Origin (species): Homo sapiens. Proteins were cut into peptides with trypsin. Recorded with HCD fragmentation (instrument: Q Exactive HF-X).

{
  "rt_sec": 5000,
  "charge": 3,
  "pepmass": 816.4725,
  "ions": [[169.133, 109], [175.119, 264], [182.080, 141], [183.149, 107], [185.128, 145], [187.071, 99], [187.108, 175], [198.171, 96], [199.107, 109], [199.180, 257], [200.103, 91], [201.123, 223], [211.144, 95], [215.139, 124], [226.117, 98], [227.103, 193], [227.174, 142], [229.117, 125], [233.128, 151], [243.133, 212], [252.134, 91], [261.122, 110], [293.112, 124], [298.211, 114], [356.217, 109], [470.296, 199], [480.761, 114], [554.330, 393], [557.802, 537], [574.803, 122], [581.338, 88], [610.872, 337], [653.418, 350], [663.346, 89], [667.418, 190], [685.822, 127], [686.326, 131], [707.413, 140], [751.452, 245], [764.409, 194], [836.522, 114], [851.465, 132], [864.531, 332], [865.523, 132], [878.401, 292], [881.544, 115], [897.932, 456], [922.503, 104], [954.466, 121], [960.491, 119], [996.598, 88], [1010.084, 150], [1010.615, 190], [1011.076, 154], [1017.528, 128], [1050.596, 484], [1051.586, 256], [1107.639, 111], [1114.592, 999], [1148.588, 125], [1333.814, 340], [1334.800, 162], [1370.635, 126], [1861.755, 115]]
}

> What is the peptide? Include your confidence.
VRVPEGLLKDLLPGPVTLVM[+15.9949]ER, probability 0.99

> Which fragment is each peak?
m/z 175.119: y1
m/z 252.134: internal PGP
m/z 470.296: internal LLKD
m/z 480.761: y8 2+
m/z 554.330: b10 2+
m/z 557.802: y10 2+
m/z 581.338: b5
m/z 610.872: b11 2+
m/z 663.346: y5
m/z 667.418: b12 2+
m/z 707.413: b13-NH3 2+
m/z 751.452: b7
m/z 764.409: y6
m/z 864.531: b8
m/z 1017.528: y9
m/z 1050.596: y10-CH4SO
m/z 1107.639: b10
m/z 1114.592: y10
m/z 1333.814: b12

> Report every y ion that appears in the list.
y1, y5, y6, y8, y9 and y10.